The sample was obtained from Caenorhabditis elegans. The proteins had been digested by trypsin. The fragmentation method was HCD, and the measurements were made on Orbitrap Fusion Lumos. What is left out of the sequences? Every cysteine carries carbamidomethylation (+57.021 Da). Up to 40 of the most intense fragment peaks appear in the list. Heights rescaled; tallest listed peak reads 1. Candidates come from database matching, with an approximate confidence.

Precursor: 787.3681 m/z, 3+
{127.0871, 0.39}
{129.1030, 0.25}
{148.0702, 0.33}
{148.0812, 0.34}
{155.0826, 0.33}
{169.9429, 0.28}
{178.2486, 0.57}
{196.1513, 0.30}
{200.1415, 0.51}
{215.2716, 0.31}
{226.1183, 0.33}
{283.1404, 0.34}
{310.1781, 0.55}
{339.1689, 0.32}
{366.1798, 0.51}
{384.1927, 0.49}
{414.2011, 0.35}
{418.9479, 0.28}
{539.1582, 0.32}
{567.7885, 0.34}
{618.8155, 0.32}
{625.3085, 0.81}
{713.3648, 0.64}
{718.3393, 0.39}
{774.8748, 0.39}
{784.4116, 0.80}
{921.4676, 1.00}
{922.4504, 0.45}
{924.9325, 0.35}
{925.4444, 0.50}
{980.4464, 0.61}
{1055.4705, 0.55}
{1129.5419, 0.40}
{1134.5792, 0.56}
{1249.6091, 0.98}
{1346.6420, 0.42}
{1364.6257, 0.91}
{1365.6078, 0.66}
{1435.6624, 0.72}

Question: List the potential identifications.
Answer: GPQTQGENIADN[+0.9840]GGVHAAFNAYK, very high, 99%

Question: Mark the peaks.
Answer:
m/z 310.18: y2
m/z 713.36: y6
m/z 784.41: y7
m/z 921.47: y8
m/z 1134.58: y11
m/z 567.79: y11++
m/z 1249.61: y12
m/z 625.31: y12++
m/z 1364.63: y13
m/z 1435.66: y14
m/z 718.34: y14++
m/z 774.87: y15++
m/z 924.93: y18++
m/z 155.08: b2
m/z 283.14: b3
m/z 384.19: b4
m/z 925.44: b9
m/z 129.10: y1-H2O
m/z 1346.64: y13-H2O
m/z 980.45: y19-NH3++
m/z 366.18: b4-H2O
m/z 127.09: a2
m/z 226.12: internal PQ
m/z 414.20: internal GENI